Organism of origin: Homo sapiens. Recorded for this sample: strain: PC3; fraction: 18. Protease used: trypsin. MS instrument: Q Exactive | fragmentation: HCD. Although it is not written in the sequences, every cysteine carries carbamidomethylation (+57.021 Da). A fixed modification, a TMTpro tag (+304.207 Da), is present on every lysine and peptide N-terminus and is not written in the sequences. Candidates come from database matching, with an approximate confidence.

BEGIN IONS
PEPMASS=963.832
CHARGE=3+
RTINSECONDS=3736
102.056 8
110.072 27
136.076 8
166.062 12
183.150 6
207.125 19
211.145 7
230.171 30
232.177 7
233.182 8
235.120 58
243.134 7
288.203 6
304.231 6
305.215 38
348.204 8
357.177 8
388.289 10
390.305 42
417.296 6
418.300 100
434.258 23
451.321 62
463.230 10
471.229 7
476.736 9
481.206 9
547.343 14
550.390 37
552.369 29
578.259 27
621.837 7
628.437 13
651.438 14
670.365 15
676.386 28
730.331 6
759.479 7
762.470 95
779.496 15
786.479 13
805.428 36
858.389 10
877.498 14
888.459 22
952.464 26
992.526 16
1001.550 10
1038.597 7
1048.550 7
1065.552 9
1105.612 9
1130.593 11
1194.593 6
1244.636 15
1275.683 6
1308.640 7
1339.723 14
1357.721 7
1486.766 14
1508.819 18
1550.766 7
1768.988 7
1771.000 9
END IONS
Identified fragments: y1 +K 451.321, y2 +V 550.390, y4 +PD 762.470, y5 +D 877.498, y6 +D 992.526, y7 +I 1105.612, y8^2 +H 621.837, y9 +P 1339.723, y9^2 670.365, b1 +E 434.258, b2 +L 547.343, b3 +E 676.386, b4 +E 805.428, b5 +M[Oxidation] 952.464, b6 +I 1065.552, b7 +E 1194.593, b8 +N 1308.640, b10 +LE 1550.766, b6-CH4SO 1001.550, b7-CH4SO 1130.593, b8-CH4SO 1244.636, b9-CH4SO 1357.721, b10-CH4SO 1486.766, internal-PHI 348.204, internal-IEN 357.177, internal-PHID 463.230, internal-HIDD 481.206, internal-PHIDD 578.259, Imm-E 102.056, Imm-H 110.072, tag ion 305.215
Top candidate: ELEEM[Oxidation]IENLEPHIDDPDVK
Confidence: secure, 99%
Modified residues: oxidation on M5
Intensity explained: 54%
From protein: Serine/threonine-protein phosphatase 4 regulatory subunit 1 (PPP4R1, Q8TF05)
Location: 506-524
Organism: Homo sapiens
Observed mass: 2888.474 Da
Probably mixed in: LPLMECVQVTK, 2+, precursor 963.56. Ions: y2 552.369, b3 628.437, y3 651.438, b4 759.479, y4 779.496, y6 1038.597, b6 1048.550, b8 1275.683, y10 1508.819